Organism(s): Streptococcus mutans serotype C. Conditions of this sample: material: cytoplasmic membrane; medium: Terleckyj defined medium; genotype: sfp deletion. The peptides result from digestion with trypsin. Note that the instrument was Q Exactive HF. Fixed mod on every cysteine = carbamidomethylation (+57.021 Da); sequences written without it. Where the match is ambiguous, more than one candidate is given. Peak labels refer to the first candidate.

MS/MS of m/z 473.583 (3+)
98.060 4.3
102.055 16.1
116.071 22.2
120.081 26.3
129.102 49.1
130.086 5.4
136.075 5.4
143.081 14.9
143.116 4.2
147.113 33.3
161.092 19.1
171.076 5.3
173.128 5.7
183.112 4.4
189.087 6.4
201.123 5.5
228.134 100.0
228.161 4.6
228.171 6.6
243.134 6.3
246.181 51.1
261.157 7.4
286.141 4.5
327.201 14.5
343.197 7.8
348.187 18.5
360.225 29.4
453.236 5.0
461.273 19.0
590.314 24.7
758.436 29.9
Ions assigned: y1-H2O (129.102) | y1 (147.113) | y5 (590.314) | y4 (461.273) | y3 (348.187) | immonium E (102.055) | y6-H2O++ (343.197) | y2 (261.157) | a2 (173.128) | b2 (201.123) | y1-NH3 (130.086) | b2-H2O (183.112)
Peptide: VTSVEEAIEISNK, probability 99%
Modifications: none
Chemical formula: C60H103N15O24
Calculated mass: 1417.7300 Da
Intensity explained: 35%
Cleavages seen: 6 of 12
From protein: NADP-dependent glyceraldehyde-3-phosphate dehydrogenase (gapN, Q59931)
Position in protein: 388-400
Neutral mass: 1417.727 Da